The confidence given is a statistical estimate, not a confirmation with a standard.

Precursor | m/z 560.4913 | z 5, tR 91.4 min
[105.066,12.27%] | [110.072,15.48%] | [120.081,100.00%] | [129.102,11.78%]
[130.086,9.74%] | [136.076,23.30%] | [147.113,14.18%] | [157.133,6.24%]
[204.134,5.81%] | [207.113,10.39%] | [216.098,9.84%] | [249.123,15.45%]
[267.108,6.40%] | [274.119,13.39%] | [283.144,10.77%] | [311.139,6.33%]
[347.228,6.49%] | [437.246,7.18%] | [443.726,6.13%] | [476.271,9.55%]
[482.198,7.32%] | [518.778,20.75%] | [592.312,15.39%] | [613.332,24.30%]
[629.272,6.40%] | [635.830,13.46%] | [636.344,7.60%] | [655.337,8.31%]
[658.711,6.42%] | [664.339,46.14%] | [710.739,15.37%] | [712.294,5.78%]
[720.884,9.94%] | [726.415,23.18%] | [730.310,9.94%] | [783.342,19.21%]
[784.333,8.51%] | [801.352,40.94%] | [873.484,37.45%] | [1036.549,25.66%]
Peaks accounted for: none
Shortlist: unknown
Neutral mass: 2797.420 Da

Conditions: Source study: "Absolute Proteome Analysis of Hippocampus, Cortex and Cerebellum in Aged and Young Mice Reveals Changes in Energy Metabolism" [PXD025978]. The sample derives from Mus musculus. Sample details: strain: C57BL/10J; extract: SDS lysate, MED FASP LysC and trypsin digest. The protease used was trypsin. Fragmentation: HCD; instrument: Q Exactive HF.